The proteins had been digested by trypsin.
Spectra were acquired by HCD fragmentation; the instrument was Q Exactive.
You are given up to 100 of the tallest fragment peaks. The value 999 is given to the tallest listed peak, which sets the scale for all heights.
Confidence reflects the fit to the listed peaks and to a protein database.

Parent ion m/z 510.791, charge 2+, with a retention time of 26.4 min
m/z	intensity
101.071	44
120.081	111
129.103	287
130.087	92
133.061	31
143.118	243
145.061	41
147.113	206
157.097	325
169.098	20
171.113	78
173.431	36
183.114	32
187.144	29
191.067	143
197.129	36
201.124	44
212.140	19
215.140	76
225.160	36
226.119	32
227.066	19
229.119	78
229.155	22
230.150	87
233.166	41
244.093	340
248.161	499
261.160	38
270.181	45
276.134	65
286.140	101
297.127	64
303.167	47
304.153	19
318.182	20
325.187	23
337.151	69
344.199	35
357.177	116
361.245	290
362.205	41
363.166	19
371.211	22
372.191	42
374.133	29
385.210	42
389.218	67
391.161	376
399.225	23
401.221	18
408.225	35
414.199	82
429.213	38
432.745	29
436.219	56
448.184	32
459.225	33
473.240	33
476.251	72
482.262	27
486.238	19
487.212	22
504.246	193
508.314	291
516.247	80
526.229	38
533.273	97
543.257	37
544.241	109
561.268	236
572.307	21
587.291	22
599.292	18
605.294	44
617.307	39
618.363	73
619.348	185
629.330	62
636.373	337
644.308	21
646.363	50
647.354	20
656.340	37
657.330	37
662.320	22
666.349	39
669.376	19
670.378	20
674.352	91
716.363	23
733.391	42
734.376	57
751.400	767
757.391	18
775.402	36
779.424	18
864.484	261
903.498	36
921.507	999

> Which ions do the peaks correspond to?
921.507 [y8] | 751.400 [y6] | 248.161 [y2] | 391.161 [internal DQF] | 244.093 [internal DQ] | 636.373 [y5] | 157.097 [b2] | 508.314 [y4] | 361.245 [y3] | 129.103 [a2] | 864.484 [y7] | 143.118 [internal GL-CO] | 147.113 [y1] | 504.246 [internal LDQF] | 619.348 [y5-NH3] | 357.177 [internal LDQ] | 120.081 [Imm-F] | 286.140 [internal GLD] | 130.087 [y1-NH3] | 230.150 [y2-H2O] | 414.199 [internal GLDQ] | 229.119 [internal LD] | 171.113 [internal GL] | 215.140 [internal IT] | 618.363 [y5-H2O] | 389.218 [internal QFI] | 276.134 [internal QF] | 734.376 [y6-NH3] | 270.181 [b3] | 201.124 [internal LD-CO] | 101.071 [Imm-Q] | 385.210 [b4] | 733.391 [y6-H2O] | 233.166 [internal FI-CO] | 362.205 [internal FIT] | 261.160 [internal FI] | 197.129 [internal IT-H2O] | 903.498 [y8-H2O] | 344.199 [internal FIT-H2O] | 432.745 [y7^2+] | 187.144 [internal IT-CO]

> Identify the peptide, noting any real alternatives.
VGLDQFITK
Confidence in the match: high, 99%

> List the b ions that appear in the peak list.
b2, b3 and b4.

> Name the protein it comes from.
Elongation factor 2 (LOS1, Q9ASR1), residues 455 to 463 (shared; other genes: 3).

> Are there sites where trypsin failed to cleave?
No site was missed.

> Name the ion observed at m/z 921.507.
m/z: 921.507 | Ion: y8 | Description: the last 8 residues (GLDQFITK), charge 1+